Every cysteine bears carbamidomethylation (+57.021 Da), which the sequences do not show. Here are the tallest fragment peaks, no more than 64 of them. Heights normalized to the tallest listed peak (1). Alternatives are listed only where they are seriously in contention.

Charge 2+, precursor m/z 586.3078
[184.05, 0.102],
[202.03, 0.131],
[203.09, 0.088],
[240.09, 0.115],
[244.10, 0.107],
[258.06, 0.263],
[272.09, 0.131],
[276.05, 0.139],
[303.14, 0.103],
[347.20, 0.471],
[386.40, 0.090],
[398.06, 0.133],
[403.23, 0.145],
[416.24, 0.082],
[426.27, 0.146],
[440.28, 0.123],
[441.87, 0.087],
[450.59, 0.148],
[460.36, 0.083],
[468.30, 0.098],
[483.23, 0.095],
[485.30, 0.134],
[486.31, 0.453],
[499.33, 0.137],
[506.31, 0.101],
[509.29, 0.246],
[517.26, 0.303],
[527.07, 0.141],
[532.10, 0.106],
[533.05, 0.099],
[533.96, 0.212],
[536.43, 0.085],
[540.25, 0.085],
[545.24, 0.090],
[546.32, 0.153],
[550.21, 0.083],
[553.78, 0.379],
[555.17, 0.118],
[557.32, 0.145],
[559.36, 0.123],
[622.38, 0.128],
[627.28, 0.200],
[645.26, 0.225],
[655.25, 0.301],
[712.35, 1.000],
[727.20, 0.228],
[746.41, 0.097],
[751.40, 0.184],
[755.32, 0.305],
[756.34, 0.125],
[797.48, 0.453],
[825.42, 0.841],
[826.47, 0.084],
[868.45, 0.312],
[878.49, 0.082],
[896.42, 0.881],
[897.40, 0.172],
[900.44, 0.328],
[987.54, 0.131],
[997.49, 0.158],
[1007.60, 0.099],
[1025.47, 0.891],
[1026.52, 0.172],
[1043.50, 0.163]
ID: (+27.99)-RSPGTGAGLAEK, probability 0.80; RS(+27.99)PGTGAGLAEK, probability 0.10
Protein's organism: Mus musculus
Assigned peaks (top candidate):
ion	m/z
y2 +EK	276.05
y3 +A	347.20
y4 +L	460.36
y5 +G	517.26
y7 +GA	645.26
y8 +T	746.41
y10 +PG	900.44
y11 +S	987.54
b2 +(+27.99)-RS	272.09
b4 +PG	426.27
b7 +TGA	655.25
b8 +G	712.35
b9 +L	825.42
b10 +A	896.42
b11 +E	1025.47
b5-H2O	509.29
b10-H2O	878.49
a2	244.10
a11	997.49
a5 or y5-H2O	499.33
y7-H2O or a7	627.28
b9 M+1	826.47
b10 M+1	897.40
b11 M+1	1026.52

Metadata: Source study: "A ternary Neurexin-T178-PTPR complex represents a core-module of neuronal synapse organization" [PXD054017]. Species listed for the study: Mus musculus and Rattus norvegicus. Experimental condition: material: brain membrane fraction; treatment: affinity purification with anti-NRX1-3; method: Orbitrap Elite, CID top10. Cleaved with trypsin. Fragmented using CID. The fragment scans are low resolution (about ±0.5 m/z).